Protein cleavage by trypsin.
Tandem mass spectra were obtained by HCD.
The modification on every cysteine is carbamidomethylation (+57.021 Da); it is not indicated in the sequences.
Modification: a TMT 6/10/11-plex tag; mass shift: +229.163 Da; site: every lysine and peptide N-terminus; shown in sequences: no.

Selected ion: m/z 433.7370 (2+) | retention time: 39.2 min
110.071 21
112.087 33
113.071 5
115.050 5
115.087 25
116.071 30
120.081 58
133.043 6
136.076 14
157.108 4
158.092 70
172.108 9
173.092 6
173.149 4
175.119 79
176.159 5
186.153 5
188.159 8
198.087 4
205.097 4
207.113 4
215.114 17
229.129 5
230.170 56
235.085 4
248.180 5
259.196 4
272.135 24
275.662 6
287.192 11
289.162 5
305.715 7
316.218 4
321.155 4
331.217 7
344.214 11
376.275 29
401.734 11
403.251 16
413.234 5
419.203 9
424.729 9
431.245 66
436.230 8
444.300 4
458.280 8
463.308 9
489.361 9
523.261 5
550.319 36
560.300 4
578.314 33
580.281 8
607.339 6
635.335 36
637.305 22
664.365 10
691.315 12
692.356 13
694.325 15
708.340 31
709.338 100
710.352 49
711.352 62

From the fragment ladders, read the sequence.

With a charge of 2+, the precursor at m/z 433.7370 amounts to 865.459 Da as a neutral molecule.

The y ladder begins at 19.018 (water plus a proton) and is read from the C-terminus:
y1 175.119: +156.101 = R
y ion 289.162: +114.043 = tentatively N, or G + G
y ion 436.230: +147.068 = F
y ion 523.261: +87.031 = S
y ion 580.281: +57.020 = G
Gap from the last y ion to MH+: 286.19 = G with the terminal +229.16

Stepping through the b ions from the N-terminus, beginning from a proton (1.007):
b1 287.192: +286.185 = G with the terminal +229.16
b2 344.214: +57.022 = G
b3 431.245: +87.031 = S
b4 578.314: +147.069 = F
b5 635.335: +57.021 = G
b6 692.356: +57.021 = G
From the last b ion to the whole peptide (MH+, less water): 156.10 = R

The match is the peptide GGSFGGR. Its calculated mass is 865.461 Da.

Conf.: 99%
Marked peaks: 112.087 immonium R-NH3, 115.050 internal GG, 120.081 immonium F, 157.108 y1-H2O, 158.092 y1-NH3, 175.119 y1, 205.097 internal FG, 215.114 y2-NH3, 230.170 cleaved tag, 259.196 a1, 272.135 y3-NH3, 287.192 b1, 289.162 y3, 316.218 a2, 344.214 b2, 403.251 a3, 413.234 b3-H2O, 419.203 y4-NH3, 424.729 precursor-H2O++, 431.245 b3, 436.230 y4, 523.261 y5, 550.319 a4, 560.300 b4-H2O, 578.314 b4, 580.281 y6, 607.339 a5, 635.335 b5, 664.365 a6, 692.356 b6